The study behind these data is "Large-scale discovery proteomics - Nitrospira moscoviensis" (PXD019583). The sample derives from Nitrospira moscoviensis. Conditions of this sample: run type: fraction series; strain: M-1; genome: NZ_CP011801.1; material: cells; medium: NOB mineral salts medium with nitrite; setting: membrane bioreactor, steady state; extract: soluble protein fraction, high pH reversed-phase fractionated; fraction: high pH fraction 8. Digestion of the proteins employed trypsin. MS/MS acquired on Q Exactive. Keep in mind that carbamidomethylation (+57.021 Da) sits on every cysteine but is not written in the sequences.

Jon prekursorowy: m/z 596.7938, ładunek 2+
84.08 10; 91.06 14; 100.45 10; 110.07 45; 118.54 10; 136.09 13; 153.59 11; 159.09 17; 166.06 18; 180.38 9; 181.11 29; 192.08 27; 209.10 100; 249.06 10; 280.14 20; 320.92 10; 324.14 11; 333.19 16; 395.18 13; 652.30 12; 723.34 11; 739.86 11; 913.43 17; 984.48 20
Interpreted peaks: 333.19 (y2+), 984.48 (y9+), 209.10 (b2+), 280.14 (b3+), 652.30 (b7+), 723.34 (b8+), 181.11 (a2+), 324.14 (int. HW), 395.18 (int. AHW), 84.08 (K-NH3 immonium), 110.07 (H immonium), 159.09 (W immonium)
Top hit: AHAGISDAHWK [0.99]
Modified residues: none | Theoretical neutral mass: 1191.5785 Da | Precursor mass error: -4.6 ppm | Explained intensity: 66% | Organism: Nitrospira moscoviensis | Order not shown by the fragments: A1-H2, G4-D7, W10-K11